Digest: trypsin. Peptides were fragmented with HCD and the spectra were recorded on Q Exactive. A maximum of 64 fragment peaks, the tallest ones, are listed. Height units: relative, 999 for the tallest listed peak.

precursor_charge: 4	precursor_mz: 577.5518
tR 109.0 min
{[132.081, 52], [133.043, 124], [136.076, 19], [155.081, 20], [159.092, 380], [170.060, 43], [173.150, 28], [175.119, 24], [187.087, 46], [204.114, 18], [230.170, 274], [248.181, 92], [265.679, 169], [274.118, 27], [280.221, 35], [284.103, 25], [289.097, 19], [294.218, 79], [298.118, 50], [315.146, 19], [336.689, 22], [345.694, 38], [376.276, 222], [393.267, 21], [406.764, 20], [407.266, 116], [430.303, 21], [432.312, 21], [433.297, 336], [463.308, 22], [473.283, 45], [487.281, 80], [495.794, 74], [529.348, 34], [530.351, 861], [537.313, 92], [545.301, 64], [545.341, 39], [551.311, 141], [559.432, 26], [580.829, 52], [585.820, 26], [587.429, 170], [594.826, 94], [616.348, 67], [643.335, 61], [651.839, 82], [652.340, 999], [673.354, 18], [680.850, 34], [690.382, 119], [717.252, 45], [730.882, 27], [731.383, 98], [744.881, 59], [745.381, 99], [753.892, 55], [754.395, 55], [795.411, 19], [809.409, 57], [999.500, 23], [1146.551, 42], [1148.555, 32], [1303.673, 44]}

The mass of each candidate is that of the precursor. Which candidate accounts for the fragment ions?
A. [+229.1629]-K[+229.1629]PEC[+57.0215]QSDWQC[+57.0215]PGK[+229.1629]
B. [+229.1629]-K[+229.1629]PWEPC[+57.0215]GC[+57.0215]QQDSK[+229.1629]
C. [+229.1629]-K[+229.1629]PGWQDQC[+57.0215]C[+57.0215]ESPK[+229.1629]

Option: A; peptide: [+229.1629]-K[+229.1629]PEC[+57.0215]QSDWQC[+57.0215]PGK[+229.1629]. Tally of matched b and y ions: 16 for A, 4 for B and 3 for C.

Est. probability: 99%
Peak labels: 376.276 [y1], 433.297 [y2], 530.351 [y3], 265.679 [y3²⁺], 690.382 [y4], 345.694 [y4²⁺], 587.429 [b1], 294.218 [b1²⁺], 407.266 [b3²⁺], 487.281 [b4²⁺], 551.311 [b5²⁺], 594.826 [b6²⁺], 1303.673 [b7], 652.340 [b7²⁺], 745.381 [b8²⁺], 809.409 [b9²⁺], 673.354 [y4-NH3], 585.820 [b6-H2O²⁺], 643.335 [b7-H2O²⁺], 559.432 [a1], 155.081 [internal-PG], 289.097 [internal-C[+57.0215]Q], 315.146 [internal-WQ], 717.252 [internal-PEC[+57.0215]QSD], 133.043 [imm C(cam)], 159.092 [imm W], 230.170 [cleaved tag]